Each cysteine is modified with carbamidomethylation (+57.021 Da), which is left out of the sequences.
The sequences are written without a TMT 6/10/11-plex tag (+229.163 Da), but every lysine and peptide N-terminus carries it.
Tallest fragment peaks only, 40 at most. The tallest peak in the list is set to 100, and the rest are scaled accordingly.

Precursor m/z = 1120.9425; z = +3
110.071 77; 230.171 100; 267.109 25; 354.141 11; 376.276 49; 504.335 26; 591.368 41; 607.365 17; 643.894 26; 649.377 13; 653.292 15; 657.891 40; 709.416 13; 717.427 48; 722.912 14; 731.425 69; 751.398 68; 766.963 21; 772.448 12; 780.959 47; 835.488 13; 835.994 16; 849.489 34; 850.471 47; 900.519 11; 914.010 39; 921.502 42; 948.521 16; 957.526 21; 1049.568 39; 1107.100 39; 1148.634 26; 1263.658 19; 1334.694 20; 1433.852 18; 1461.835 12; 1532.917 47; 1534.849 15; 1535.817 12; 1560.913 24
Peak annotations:
110.071: imm(H)
230.171: whole tag
267.109: int. HE
354.141: int. HES
376.276: y1
504.335: y2
591.368: y3
607.365: b6++
649.377: b7-NH3++
657.891: b7++
722.912: b8-NH3++
731.425: b8++
751.398: y4
772.448: b9-NH3++
780.959: b9++
849.489: b10++
850.471: y5
914.010: b11++
921.502: y6
948.521: b12-H2O++
957.526: b12++
1049.568: y7
1107.100: b15++
1148.634: y8
1263.658: y9
1334.694: y10
1433.852: a8
1461.835: b8
1532.917: a9
1560.913: b9
Best candidate: RCKPVNTFVHESLADVQAVCSQK
Estimated probability: 99%
Other possibilities: none in contention
Mods: only the fixed ones | Monoisotopic mass: 3359.8051 Da | Error: +0.2 ppm | Explained intensity: 85% | Backbone bonds with an ion: 17 of 22 | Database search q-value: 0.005 | Protein match: Ribonuclease pancreatic (RNASE1, P61823) | Location: 65-87 | Measured neutral mass: 3359.806 Da | Cleavage: one end was not made by the enzyme | Order not fixed by the main ion series: R1-N6

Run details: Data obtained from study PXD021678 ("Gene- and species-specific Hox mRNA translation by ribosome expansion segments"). Sample: Mus musculus. Recorded for this sample: strain: C3H/10T1/2; material: cell lysate; extract: 4xS1m aptamer RNA pulldown, RNase A eluate. The proteins had been digested by trypsin. Fragmentation by HCD; spectra measured on LTQ Orbitrap Elite.